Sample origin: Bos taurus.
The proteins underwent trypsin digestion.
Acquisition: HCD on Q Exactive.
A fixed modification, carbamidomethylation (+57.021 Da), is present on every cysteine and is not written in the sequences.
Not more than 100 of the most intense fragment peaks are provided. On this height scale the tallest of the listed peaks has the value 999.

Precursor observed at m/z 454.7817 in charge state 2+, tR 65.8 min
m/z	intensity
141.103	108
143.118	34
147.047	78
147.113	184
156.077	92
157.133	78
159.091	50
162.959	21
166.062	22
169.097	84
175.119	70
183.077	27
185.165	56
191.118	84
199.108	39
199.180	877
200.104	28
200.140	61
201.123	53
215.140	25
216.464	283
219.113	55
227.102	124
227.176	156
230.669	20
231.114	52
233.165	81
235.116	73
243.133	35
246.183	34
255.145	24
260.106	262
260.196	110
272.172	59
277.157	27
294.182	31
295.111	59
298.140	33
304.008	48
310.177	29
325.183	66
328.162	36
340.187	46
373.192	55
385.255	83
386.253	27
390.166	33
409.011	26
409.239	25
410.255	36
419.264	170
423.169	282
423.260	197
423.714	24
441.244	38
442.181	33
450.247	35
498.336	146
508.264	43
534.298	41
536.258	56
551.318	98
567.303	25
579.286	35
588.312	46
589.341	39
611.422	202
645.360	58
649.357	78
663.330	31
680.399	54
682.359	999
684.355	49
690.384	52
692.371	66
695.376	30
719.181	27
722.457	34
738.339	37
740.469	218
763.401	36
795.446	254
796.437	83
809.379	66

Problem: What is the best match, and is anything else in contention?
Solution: APELLLPR - high

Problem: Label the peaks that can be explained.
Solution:
mz,ion
141.103,a2+
169.097,b2+
175.119,y1+
255.145,y2-NH3+
272.172,y2+
298.140,b3+
385.255,y3+
410.255,y7-H2O++
419.264,y7++
498.336,y4+
611.422,y5+
722.457,y6-H2O+
740.469,y6+

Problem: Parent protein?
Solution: HAUS augmin like complex subunit 5 (HAUS5, F1N7Z4), residues 507 to 514.

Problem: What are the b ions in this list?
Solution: b2 and b3.

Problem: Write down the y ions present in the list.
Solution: y1, y2, y3, y4, y5, y6 and y7.

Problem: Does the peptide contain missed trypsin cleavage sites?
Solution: No missed cleavages.